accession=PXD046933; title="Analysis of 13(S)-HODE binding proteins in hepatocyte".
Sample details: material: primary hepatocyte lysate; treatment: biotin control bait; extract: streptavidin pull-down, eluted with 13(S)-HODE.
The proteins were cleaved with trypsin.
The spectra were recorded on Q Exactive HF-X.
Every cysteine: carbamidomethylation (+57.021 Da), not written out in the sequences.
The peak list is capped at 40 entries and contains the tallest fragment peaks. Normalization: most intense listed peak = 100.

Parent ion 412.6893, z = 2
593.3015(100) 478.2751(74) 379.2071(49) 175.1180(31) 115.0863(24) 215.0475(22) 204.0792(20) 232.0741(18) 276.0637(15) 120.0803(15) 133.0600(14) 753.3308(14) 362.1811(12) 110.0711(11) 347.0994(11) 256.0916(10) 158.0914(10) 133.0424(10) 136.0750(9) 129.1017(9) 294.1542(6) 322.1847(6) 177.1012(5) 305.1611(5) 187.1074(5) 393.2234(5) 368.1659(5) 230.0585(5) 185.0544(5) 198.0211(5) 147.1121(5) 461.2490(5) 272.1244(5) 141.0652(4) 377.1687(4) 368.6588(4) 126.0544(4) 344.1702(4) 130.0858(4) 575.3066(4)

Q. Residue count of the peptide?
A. Length: 7 residues.

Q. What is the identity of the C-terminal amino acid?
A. R, arginine.

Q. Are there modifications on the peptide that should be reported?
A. None.

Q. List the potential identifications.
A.
1. ACDVGFR 0.99

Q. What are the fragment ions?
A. 120.08 -> F immonium, 133.04 -> C(cam) immonium, 158.09 -> y1-NH3, 175.12 -> y1, 204.08 -> a2, 232.07 -> b2, 272.12 -> internal-DVG, 276.06 -> internal-CD, 305.16 -> y2-NH3, 322.18 -> y2, 347.10 -> b3, 362.18 -> y3-NH3, 368.17 -> y6-H2O++, 368.66 -> y6-NH3++, 377.17 -> y6++, 379.21 -> y3, 461.25 -> y4-NH3, 478.28 -> y4, 593.30 -> y5, 753.33 -> y6

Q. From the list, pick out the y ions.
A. y1, y2, y3, y4, y5 and y6.

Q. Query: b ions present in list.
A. b2 and b3.

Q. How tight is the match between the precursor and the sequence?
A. The deviation from the calculated m/z of 412.6896 is -0.8 ppm.